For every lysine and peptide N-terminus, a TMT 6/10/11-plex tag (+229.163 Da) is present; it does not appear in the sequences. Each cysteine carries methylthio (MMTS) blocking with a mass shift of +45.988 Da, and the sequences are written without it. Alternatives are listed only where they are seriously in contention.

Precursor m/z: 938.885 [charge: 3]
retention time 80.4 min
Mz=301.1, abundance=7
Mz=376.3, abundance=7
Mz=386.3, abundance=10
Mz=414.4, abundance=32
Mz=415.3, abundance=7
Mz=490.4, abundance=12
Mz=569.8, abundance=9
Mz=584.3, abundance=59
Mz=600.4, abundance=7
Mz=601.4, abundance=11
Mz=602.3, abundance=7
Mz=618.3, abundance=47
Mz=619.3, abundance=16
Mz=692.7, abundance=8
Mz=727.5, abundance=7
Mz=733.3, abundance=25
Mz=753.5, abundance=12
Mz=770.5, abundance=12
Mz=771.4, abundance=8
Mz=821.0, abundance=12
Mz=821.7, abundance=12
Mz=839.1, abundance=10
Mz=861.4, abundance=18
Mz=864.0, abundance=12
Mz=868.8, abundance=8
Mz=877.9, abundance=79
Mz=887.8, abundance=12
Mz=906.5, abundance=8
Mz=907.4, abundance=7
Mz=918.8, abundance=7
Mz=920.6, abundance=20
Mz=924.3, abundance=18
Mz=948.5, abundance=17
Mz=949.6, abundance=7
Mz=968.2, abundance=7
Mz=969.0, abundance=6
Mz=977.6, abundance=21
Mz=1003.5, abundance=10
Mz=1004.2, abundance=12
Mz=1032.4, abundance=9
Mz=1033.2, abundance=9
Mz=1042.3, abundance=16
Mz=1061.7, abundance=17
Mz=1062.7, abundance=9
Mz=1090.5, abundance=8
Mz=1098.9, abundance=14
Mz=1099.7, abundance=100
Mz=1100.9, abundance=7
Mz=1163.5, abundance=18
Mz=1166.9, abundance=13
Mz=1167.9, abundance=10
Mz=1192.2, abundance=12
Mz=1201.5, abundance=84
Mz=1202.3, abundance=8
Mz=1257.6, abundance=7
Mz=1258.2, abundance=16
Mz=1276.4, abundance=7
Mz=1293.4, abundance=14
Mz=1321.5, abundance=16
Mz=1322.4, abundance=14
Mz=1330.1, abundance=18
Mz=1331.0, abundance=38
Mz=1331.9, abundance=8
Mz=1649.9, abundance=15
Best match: ALPGQLKPFETLLSQN[+0.9840]QGGK - 0.85; alternatively ALPGQLKPFETLLSQNQ[+0.9840]GGK - 0.10
Localization is not certain.
Calculated mass: 2813.6260 Da | Share of listed intensity explained: 54% | Protein match: Glutathione S-transferase P (GSTP1, P09211) | Residues whose order the peaks leave open: P3-L6, P8-E10
Labelled peaks (top candidate): 376.3 y1, 490.4 y3, 618.3 y4, 733.3 y5, 861.4 y6, 948.5 y7, 1061.7 y8, 1003.5 y14^2, 1201.5 y18^2, 1258.2 y19^2, 839.1 y19^3, 301.1 b1, 414.4 b2, 1166.9 b7, 584.3 b7^2, 770.5 b10^2, 821.0 b11^2, 877.9 b12^2, 977.6 b14^2, 1163.5 b17^2, 600.4 y4-H2O, 601.4 y4-NH3, 868.8 b12-H2O^2, 386.3 a2, 619.3 y4 13C, 949.6 y7 13C, 1062.7 y8 13C, 1167.9 b7 13C

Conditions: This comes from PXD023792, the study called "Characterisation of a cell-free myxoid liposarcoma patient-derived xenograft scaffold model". The analysed material came from Homo sapiens. Decellularised scaffolds were homogenised, lysed in SDS/TEAB, reduced, alkylated (MMTS) and trypsin-digested by FASP, then TMT-labelled and analysed by LC-MS/MS on an Orbitrap Fusion. The sample: material: decellularised tumour scaffold; clinical group: myxoid liposarcoma. For digestion, trypsin was used. Tandem mass spectra were obtained on Orbitrap Fusion by means of CID fragmentation. Expect fragment mass errors of up to 0.5 m/z.